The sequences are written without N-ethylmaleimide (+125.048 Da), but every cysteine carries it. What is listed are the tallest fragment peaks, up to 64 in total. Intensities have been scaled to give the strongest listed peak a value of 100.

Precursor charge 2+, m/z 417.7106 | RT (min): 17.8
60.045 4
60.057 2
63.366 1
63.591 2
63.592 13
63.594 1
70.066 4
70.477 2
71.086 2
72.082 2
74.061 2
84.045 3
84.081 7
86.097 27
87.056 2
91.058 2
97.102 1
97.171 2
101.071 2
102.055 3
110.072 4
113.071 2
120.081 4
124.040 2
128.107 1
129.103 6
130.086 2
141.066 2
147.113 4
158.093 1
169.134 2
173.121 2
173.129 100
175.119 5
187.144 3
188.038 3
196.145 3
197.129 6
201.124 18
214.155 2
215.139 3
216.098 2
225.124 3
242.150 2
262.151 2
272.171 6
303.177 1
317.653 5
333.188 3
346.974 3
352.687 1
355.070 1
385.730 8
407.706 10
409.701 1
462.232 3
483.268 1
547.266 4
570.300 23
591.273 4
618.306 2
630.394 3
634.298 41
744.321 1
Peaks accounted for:
60.045	a1
70.066	imm P
84.045	imm Q-NH3
86.097	imm L/I
101.071	imm Q
158.093	y1-NH3
173.129	a2
175.119	y1
201.124	b2
216.098	int. SQ
272.171	y2
317.653	y5++
483.268	y4-CH4SO
547.266	y4
570.300	y5-CH4SO
634.298	y5
Candidate peptides: {"SISQM[Oxidation]PR": "high"}
Elemental formula: C33H59N11O12S
Error: +0.1 ppm
Intensity explained: 63%
Measured neutral mass: 833.407 Da
Stretches of unproven order: S1-I2, Q4-M5

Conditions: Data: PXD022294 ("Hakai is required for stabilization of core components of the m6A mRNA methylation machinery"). Material from Drosophila melanogaster was analysed. Sample conditions: strain: S2R+; material: cells; genotype: control knockdown (lacZ dsRNA). Digest: trypsin. Instrument = Q Exactive Plus; fragmentation = HCD.